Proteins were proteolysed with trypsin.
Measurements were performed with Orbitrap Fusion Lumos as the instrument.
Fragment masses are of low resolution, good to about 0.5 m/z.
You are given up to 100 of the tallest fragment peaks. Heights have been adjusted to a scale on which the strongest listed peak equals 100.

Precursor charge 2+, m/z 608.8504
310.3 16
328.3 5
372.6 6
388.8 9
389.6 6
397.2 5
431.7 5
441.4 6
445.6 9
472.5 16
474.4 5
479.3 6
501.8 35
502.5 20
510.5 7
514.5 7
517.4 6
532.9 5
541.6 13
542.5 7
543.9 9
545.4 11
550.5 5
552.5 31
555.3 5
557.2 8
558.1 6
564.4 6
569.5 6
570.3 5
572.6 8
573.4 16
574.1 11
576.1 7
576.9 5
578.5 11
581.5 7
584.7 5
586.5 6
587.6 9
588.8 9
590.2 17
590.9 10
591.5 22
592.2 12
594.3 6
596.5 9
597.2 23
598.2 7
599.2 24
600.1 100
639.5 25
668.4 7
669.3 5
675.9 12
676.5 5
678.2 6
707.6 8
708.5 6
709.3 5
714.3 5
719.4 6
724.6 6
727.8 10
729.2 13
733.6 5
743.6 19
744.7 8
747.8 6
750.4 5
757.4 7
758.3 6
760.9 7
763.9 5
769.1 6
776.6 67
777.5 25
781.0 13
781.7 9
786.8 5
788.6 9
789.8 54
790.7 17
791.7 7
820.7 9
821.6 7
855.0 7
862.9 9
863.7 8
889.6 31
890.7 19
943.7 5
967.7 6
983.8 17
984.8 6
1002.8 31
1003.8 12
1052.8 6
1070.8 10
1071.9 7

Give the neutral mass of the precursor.
Computed: 1215.686 Da. Method: (m/z − 1.00728) × 2.

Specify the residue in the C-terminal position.
Lysine, symbol K.

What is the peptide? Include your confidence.
LTLLHELYSK, near certain

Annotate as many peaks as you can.
310.3 b3-H2O; 328.3 b3; 388.8 y6++; 441.4 b4; 445.6 y7++; 501.8 y8++; 510.5 y4; 550.5 a5; 552.5 y9++; 578.5 b5; 600.1 p-H2O++; 639.5 y5; 707.6 b6; 776.6 y6; 777.5 y6 M+1; 820.7 b7; 889.6 y7; 890.7 y7 M+1; 983.8 b8; 984.8 b8 M+1; 1002.8 y8; 1003.8 y8 M+1; 1070.8 b9; 1071.9 b9 M+1